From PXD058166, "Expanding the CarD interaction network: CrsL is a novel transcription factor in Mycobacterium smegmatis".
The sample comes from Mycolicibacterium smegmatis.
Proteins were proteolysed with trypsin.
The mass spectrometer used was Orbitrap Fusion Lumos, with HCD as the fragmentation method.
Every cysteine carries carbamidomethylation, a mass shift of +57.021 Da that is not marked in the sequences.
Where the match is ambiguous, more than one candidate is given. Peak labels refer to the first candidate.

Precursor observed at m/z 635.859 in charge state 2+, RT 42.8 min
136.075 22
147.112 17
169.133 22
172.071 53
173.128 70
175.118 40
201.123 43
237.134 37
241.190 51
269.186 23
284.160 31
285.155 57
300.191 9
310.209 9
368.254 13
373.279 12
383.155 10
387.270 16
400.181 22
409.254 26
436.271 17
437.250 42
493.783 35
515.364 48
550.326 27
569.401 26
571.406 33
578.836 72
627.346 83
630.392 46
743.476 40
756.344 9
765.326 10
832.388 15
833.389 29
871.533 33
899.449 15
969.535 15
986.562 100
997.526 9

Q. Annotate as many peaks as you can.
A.
mz,ion
175.118,y1
387.270,y3
515.364,y4
630.392,y5
743.476,y6
871.533,y7
436.271,y7++
986.562,y8
493.783,y8++
550.326,y9++
578.836,y10++
172.071,b2
285.155,b3
400.181,b4
756.344,b7
997.526,b9
969.535,y8-NH3
383.155,b4-NH3
627.346,p-NH3++

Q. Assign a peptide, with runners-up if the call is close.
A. NGLDQLDKLVR (confidence 99%)